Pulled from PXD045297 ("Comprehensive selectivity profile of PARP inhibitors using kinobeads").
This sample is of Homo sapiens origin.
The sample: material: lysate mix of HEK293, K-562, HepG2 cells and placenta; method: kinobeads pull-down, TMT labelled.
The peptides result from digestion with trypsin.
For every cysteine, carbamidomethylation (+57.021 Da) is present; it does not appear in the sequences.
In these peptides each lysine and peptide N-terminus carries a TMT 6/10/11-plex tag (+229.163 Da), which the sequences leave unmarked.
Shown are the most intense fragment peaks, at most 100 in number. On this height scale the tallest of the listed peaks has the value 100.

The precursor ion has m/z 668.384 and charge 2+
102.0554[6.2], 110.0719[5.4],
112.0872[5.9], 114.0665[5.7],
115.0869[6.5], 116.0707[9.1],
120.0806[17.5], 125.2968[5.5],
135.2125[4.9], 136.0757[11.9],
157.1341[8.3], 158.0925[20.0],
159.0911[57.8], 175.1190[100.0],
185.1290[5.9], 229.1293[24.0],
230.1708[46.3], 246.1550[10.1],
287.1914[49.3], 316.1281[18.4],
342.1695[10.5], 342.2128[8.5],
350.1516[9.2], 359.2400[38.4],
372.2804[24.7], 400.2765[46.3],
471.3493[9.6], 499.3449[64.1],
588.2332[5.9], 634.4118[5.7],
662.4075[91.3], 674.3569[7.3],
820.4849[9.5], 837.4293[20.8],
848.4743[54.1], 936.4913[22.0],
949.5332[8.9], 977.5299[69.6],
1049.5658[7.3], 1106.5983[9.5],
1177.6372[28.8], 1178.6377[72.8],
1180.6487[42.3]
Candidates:
- GLVYWEIAR	confident, 99%
Molecular formula: C61[13C]4H99N14[15N]O15 | Bonds covered: 8 of 8 | Precursor neutral mass: 1334.753 Da
What each peak is: Imm-E at 102.0554 | Imm-R-17 at 112.0872 | Imm-Y at 136.0757 | int. IA-28 at 157.1341 | y1-17 at 158.0925 | Imm-W at 159.0911 | y1 at 175.1190 | int. IA at 185.1290 | y2-17 at 229.1293 | whole tag at 230.1708 | y2 at 246.1550 | b1 at 287.1914 | int. WE at 316.1281 | y3-17 at 342.2128 | int. YW at 350.1516 | y3 at 359.2400 | a2 at 372.2804 | b2 at 400.2765 | a3 at 471.3493 | b3 at 499.3449 | a4 at 634.4118 | b4 at 662.4075 | y5 at 674.3569 | y6 at 837.4293 | b5 at 848.4743 | y7 at 936.4913 | a6 at 949.5332 | b6 at 977.5299 | y8 at 1049.5658